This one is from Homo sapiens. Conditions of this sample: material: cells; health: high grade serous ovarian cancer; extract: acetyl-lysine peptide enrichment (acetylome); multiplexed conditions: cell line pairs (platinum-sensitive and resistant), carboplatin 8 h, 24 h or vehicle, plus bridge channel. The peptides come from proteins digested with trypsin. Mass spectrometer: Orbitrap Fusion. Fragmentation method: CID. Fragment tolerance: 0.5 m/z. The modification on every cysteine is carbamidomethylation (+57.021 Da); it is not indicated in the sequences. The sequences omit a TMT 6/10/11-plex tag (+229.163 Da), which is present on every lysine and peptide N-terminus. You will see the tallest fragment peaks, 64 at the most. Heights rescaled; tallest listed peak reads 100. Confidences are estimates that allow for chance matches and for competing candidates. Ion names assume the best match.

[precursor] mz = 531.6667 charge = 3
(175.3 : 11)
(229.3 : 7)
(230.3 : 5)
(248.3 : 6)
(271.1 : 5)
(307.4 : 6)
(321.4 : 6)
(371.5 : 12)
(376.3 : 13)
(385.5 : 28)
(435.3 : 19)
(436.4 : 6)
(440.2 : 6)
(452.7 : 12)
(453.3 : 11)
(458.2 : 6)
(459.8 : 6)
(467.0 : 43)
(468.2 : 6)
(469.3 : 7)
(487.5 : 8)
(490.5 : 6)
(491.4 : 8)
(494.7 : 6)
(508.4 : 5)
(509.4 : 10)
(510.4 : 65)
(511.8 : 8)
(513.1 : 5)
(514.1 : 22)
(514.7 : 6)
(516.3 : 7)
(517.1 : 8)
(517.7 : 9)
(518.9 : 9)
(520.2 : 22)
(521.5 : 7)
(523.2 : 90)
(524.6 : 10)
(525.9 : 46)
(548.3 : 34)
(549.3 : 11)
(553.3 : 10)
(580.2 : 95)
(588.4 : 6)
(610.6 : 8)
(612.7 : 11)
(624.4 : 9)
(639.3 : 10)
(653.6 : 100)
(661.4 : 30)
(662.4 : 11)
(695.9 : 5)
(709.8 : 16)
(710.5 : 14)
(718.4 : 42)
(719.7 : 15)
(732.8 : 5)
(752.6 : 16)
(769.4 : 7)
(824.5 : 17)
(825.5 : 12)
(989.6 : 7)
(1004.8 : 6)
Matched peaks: 175.3 is y1 +R; 435.3 is y3 +FL; 548.3 is y4 +L; 661.4 is y5 +L; 824.5 is y6 +Y; 229.3 is b2 2+ +RA; 321.4 is b4 2+ +LA; 769.4 is b5 +Q; 385.5 is b5 2+; 467.0 is b6 2+ +Y; 523.2 is b7 2+ +L; 580.2 is b8 2+ +L; 653.6 is b9 2+ +F; 709.8 is b10 2+ +L; 271.1 is y2-NH3; 440.2 is b2-NH3; 553.3 is b3-NH3; 624.4 is b4-NH3; 376.3 is b5-H2O 2+; 525.9 is prec-H2O 3+; 436.4 is y3 isotope; 549.3 is y4 isotope; 662.4 is y5 isotope; 825.5 is y6 isotope
Interpretation: RALAQYLLFLR (prob. 99%)
Chemical formula: C73[13C]4H126N19[15N]O16; Calculated mass: 1591.9765 Da; Mass error: +1.1 ppm; Intensity explained: 59%; Bonds covered: 8 of 10; Protein: Peroxisomal membrane protein 2 (PXMP2, Q9NR77); Residues: 20-30; Species: Homo sapiens; Order taken from the database: R1-A2, L3-A4